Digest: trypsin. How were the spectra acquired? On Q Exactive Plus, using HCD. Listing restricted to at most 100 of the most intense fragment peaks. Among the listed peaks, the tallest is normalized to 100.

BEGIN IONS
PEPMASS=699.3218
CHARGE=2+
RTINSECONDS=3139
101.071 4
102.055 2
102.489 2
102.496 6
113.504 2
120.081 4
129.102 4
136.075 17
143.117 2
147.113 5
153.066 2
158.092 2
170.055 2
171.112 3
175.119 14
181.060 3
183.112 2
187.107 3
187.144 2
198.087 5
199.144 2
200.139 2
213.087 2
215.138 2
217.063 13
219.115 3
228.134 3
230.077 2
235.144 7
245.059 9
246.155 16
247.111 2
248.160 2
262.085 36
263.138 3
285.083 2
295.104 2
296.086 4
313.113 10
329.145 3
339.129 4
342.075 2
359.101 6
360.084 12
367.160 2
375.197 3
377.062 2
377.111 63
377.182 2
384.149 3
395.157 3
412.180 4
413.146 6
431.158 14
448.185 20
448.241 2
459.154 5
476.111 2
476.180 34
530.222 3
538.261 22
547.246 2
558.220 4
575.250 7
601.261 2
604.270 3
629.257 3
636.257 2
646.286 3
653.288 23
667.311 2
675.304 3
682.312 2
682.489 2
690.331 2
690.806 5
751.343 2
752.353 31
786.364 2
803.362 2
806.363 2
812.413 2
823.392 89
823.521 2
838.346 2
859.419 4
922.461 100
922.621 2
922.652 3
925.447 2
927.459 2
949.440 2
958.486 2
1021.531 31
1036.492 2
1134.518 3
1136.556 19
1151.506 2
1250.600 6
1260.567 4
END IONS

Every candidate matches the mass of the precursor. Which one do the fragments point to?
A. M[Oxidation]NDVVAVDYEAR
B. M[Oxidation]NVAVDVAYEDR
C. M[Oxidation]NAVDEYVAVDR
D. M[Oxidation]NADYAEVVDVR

Best fit: A

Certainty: very high, 99%
Peak labels:
E immonium: 102.055
Y immonium: 136.075
int VA-CO: 143.117
y1-NH3+: 158.092
int VA: 171.112
y1+: 175.119
b2-CH4SO+: 198.087
int VV: 199.144
int ND: 230.077
b2-NH3+: 245.059
y2+: 246.155
b2+: 262.085
b3-CH4SO+: 313.113
int NDV: 329.145
b3-H2O+: 359.101
b3-NH3+: 360.084
y3+: 375.197
b3+: 377.111
b4-CH4SO+: 412.180
a4+: 448.185
b4-NH3+: 459.154
b4+: 476.180
y4+: 538.261
b5-NH3+: 558.220
b5+: 575.250
b6-NH3+: 629.257
y5-NH3+: 636.257
b6+: 646.286
y5+: 653.288
precursor-NH3++: 690.806
y6+: 752.353
y7-NH3+: 806.363
y7+: 823.392
y8+: 922.461
y9+: 1021.531
y10+: 1136.556
y11+: 1250.600